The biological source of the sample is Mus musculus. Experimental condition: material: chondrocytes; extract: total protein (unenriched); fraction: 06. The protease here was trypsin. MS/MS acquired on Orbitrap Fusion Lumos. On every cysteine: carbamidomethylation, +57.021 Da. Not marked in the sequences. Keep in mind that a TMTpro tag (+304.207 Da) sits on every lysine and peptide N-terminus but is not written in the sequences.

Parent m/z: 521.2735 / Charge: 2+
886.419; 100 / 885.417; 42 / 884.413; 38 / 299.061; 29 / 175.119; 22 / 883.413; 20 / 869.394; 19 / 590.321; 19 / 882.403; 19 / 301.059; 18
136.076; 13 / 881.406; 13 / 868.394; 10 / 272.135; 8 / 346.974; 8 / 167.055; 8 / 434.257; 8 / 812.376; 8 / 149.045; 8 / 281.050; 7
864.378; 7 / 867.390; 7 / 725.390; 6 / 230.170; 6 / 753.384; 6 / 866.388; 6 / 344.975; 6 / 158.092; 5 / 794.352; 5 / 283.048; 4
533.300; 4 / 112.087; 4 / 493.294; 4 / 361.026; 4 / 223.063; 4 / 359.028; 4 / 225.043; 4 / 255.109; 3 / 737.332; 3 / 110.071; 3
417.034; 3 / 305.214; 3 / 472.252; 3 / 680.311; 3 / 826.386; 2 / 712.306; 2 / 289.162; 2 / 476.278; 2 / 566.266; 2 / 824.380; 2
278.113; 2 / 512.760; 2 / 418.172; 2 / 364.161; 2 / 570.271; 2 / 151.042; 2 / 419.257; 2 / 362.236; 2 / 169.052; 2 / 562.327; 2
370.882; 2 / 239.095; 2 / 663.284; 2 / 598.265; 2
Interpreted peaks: 175.119: y1, 289.162: y2, 566.266: y5, 680.311: y7, 362.236: b1, 419.257: b2, 476.278: b3, 533.300: b4, 590.321: b5, 753.384: b6, 158.092: y1-17, 272.135: y2-17, 663.284: y7-17, 562.327: a5, 725.390: a6, 512.760: prec-17^2, 112.087: immonium R-17, 136.076: immonium Y, 305.214: tag ion
Proposed sequence: GGGGGYNR, 0.99
Theoretical neutral mass: 1040.5324 Da
Bond coverage: 7 of 7